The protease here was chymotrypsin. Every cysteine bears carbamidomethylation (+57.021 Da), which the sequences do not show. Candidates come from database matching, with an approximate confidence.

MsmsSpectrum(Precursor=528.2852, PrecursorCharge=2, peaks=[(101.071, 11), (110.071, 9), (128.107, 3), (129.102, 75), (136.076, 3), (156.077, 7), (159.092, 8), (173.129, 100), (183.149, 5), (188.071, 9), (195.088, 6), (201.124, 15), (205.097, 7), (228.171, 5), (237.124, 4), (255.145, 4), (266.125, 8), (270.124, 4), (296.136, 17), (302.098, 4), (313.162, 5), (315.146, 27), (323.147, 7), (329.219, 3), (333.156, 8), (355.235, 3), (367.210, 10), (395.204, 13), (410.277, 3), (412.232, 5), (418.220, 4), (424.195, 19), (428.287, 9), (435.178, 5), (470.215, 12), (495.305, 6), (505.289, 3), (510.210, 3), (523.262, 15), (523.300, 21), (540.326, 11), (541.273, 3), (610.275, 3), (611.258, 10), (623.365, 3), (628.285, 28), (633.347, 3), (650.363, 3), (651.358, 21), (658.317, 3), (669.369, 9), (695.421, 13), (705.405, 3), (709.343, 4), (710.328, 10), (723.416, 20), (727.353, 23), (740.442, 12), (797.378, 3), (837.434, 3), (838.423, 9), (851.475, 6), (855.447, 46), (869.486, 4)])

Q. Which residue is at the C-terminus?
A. W (tryptophan).

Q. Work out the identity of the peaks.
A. y1 +W 205.10, y2 +Q 333.16, y3 +H 470.22, y5 +TG 628.29, y6 +V 727.35, y7 +K 855.45, b2 +TV 201.12, b3 +K 329.22, b4 +V 428.29, b7 +TGH 723.42, b8 +Q 851.48, y2-H2O 315.15, y4-NH3 510.21, y5-H2O 610.28, y5-NH3 611.26, y6-H2O 709.34, y6-NH3 710.33, y7-H2O 837.43, y7-NH3 838.42, b4-H2O 410.28, b7-H2O 705.41, a2 173.13, a7 695.42, internal GH 195.09, internal VK 228.17, internal HQ 266.13, internal TGH 296.14, internal GHQ 323.15, internal VTGH 395.20, internal TGHQ 424.20, immonium Q 101.07, immonium H 110.07, immonium W 159.09

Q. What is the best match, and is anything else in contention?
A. TVKVTGHQW
Assignment confidence: firm, 99%